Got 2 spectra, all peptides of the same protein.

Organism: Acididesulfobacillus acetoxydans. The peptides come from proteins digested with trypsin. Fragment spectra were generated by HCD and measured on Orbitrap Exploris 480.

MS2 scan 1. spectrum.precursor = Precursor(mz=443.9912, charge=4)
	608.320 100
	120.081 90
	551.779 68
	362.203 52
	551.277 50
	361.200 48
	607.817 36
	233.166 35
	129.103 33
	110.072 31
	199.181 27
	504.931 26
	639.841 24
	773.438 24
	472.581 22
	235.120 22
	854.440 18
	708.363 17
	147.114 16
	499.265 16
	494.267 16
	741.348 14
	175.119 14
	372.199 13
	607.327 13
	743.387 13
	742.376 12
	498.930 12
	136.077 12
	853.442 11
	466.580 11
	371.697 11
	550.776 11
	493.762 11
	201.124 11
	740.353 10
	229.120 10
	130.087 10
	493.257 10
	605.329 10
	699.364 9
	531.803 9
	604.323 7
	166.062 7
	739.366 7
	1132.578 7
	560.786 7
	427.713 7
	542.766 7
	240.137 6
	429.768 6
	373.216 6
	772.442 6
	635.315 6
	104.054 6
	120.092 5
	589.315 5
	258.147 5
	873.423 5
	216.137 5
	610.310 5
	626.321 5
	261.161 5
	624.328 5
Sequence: FLPHTDLARYPSVEK (very high, 99%)
Ions assigned:
m/z 120.08: immonium F
m/z 607.82: b10^2
m/z 233.17: a2
m/z 129.10: y1-H2O
m/z 110.07: immonium H
m/z 504.93: y13^3
m/z 639.84: y11^2
m/z 472.58: y12^3
m/z 708.36: y12^2
m/z 147.11: y1
m/z 136.08: immonium Y
m/z 130.09: y1-NH3
m/z 699.36: y12-H2O^2
m/z 531.80: y9^2
m/z 635.32: internal PHTDLA
m/z 589.32: y10^2
m/z 258.15: y2-H2O
m/z 261.16: b2

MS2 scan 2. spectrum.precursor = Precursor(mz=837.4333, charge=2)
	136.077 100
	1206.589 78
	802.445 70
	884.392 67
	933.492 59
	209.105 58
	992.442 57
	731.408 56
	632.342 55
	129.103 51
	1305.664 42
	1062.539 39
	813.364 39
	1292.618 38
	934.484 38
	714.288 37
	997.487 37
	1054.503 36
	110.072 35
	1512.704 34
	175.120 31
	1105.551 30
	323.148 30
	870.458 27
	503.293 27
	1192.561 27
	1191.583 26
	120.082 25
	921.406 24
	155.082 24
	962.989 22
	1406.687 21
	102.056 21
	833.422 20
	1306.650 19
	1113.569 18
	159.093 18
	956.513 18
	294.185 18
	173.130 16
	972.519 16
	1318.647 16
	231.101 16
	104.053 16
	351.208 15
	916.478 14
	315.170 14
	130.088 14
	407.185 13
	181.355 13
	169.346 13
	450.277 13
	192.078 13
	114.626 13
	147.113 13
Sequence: GPLTVTLAETENSWR (very high, 99%)
Ions assigned:
m/z 1206.59: y10
m/z 992.44: y8
m/z 1305.66: y11
m/z 175.12: y1
m/z 1105.55: y9
m/z 921.41: y7
m/z 155.08: b2
m/z 1406.69: y12
m/z 102.06: immonium E
m/z 159.09: immonium W
m/z 351.21: b4-H2O
m/z 450.28: b5-H2O
Likely interfering peptide: AHNFDEVALGYTEEMAVEEAKR (3+), giving b2 209.11, b3 323.15, y4 503.29, y5 632.34, b6 714.29, y6 731.41, y7 802.45, b8 884.39, y8 933.49, b10 1054.50, y11 1292.62, y13 1512.70

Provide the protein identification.
Ferredoxin (DEACI_1551, A0A8S0W3F2).

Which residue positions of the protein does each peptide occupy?
GPLTVTLAETENSWR (80-94), FLPHTDLARYPSVEK (509-523).

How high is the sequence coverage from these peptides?
Coverage by residue: 30 of 533 (6%).